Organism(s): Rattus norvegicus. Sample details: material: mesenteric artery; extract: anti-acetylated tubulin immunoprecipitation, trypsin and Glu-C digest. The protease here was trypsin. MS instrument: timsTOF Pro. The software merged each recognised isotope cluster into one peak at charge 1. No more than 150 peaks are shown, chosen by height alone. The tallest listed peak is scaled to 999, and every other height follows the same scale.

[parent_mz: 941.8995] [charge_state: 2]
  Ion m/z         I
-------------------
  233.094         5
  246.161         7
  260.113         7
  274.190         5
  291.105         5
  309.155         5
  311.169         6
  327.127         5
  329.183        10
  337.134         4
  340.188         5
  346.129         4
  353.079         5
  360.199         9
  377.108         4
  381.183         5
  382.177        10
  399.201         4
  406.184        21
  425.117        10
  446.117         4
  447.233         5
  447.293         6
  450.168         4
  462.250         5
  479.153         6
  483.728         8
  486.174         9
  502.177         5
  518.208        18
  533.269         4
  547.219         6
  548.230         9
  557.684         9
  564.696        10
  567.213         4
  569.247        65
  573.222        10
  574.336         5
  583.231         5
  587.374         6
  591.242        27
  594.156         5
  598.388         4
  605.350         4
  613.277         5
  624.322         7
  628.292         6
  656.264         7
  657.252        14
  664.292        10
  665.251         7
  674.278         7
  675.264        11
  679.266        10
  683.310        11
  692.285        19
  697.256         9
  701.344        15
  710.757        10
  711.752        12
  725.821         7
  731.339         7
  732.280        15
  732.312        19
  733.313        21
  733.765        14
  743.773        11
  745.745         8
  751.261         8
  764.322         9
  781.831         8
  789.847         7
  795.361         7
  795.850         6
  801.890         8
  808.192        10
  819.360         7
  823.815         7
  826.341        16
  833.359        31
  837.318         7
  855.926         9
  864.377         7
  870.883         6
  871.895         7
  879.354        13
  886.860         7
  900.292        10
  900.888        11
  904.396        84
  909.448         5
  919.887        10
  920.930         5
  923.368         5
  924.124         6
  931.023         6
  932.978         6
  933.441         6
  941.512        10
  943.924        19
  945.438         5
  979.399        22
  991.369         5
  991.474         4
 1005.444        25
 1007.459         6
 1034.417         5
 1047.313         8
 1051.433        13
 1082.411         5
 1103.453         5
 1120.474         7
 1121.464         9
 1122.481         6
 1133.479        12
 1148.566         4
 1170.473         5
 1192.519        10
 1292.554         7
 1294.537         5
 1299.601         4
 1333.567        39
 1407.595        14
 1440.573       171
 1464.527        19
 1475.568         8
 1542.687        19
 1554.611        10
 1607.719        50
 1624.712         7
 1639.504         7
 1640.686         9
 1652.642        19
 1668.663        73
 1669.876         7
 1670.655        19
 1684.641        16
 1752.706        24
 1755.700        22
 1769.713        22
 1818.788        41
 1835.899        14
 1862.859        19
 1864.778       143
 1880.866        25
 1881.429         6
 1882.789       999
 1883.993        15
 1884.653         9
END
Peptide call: ITNM(ox)DTADTATYYC(cam)AR (99%)
Elemental formula: C77H119N21O30S2
Fragment assignments: parent (1882.789), y7 (904.396), y14 (1668.663), y4 (569.247), y6 (833.359), b5 (591.242), y8 (1005.444), y15 (1769.713), b9 (979.399), y3 (406.184), y5 (732.312), b6 (692.285), y12 (1407.595), b11-H2O (1133.479), b6-NH3 (675.264), y13 (1554.611), a6 (664.292), b3 (329.183), y9 (1120.474), b6-H2O (674.278), y11 (1292.554), b6-CH4SO (628.292), b3-H2O (311.169), y9-NH3 (1103.453)